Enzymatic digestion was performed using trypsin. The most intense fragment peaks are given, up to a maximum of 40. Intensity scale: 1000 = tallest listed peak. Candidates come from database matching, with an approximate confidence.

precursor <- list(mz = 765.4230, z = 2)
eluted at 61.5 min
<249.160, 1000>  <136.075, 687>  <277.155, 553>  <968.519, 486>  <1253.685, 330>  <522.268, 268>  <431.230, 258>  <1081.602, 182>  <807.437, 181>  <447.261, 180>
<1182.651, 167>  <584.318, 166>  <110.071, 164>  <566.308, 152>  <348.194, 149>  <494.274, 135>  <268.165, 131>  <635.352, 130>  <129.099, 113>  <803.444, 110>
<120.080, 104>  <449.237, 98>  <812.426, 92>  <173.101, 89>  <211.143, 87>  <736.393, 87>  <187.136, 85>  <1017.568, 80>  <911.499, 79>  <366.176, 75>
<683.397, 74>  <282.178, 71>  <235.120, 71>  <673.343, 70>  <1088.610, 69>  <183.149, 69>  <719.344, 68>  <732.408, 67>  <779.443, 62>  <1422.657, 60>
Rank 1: YIATIGVEVHPLAF [very high, 99%]
PTMs: none; Molecular formula: C74H112N16O19; Precursor mass error: +1.6 ppm; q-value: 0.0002; Neutral mass: 1528.831 Da
Assigned peaks: immonium H at 110.071 | immonium F at 120.080 | immonium Y at 136.075 | internal PL-CO at 183.149 | internal PL at 211.143 | internal HP at 235.120 | a2 at 249.160 | b2 at 277.155 | internal PLA at 282.178 | b3 at 348.194 | internal EVH at 366.176 | b4-H2O at 431.230 | y4 at 447.261 | b4 at 449.237 | y5 at 584.318 | y7 at 812.426 | y8 at 911.499 | y9 at 968.519 | y10 at 1081.602 | y11 at 1182.651 | y12 at 1253.685